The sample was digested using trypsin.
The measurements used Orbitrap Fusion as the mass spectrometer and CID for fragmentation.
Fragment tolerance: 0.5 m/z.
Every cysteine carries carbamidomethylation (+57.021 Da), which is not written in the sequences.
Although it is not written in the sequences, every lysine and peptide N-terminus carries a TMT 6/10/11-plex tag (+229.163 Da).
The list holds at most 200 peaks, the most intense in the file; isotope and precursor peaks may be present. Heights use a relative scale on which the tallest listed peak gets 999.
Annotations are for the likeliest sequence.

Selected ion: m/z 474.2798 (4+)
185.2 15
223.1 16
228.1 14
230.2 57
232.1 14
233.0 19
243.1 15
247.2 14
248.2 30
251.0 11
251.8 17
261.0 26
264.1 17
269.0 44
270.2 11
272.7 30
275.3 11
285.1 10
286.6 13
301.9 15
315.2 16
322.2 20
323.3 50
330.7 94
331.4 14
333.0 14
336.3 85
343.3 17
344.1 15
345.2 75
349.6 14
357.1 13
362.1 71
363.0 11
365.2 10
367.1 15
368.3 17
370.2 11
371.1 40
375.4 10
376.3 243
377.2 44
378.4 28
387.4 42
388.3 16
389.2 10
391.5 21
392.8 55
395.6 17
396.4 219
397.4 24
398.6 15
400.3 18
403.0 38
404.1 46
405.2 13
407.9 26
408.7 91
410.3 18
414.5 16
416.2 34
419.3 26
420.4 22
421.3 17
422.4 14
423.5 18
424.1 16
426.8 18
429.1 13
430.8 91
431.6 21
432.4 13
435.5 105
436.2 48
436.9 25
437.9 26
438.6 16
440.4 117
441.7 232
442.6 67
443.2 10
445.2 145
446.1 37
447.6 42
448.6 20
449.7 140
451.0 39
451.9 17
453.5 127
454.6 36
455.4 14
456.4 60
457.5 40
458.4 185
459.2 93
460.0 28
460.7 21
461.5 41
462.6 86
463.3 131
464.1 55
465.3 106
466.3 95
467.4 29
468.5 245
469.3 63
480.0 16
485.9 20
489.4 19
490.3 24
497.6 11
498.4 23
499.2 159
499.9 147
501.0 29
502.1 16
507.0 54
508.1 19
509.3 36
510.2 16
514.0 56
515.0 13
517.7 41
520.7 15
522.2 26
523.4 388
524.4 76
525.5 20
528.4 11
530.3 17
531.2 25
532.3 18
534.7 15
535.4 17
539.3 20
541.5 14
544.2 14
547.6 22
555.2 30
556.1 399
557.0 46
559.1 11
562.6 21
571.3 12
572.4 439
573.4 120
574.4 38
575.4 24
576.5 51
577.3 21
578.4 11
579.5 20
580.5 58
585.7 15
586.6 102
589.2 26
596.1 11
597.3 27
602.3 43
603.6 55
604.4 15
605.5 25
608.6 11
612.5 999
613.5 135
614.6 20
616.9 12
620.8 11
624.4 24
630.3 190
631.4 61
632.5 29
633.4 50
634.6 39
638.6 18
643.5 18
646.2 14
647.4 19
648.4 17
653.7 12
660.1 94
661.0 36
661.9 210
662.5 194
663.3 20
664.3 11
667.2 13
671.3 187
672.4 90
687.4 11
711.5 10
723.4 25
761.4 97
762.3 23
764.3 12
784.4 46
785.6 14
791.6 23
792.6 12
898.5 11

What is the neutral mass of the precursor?
Neutral mass: 1893.090 Da; formula: (m/z − 1.00728) × 4.

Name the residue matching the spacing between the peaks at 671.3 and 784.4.
The distance between the peaks is 113.1, which fits the residue mass of leucine or isoleucine (L/I), 113.1.

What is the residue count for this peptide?
It has 12 residues.

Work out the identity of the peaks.
b1 (345.2); y1 (376.3); y1+i (377.2); y8(3+) (408.7); y5(2+) (430.8); b6-18(2+) or b9(3+) (440.4); y9(3+) (441.7); a2 or y2-18 (445.2); b6(2+) (449.7); y2 (463.3); y2+i (464.1); y6(2+) (499.2); y7(2+) (556.1); b3 (572.4); b3+i (573.4); y3 (576.5); y3+i (577.3); b8(2+) (586.6); y8(2+) (612.5); b9(2+) (660.1); y9(2+) (661.9); b4 (671.3); b4+i (672.4); y4 (723.4); b5 (784.4); b5+i (785.6)

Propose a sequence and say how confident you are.
DQVVILHHM(ox)LSK (99%)

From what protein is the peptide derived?
RNA cytidine acetyltransferase (NAT10, Q9H0A0), residues 35 to 46.

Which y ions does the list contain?
y1, y2, y3, y4, y5, y6, y7, y8 and y9.

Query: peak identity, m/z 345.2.
That's b1 at m/z 345.2, in other words the first residue (D), charge 1+.

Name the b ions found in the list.
b1, b3, b4, b5, b6, b8 and b9.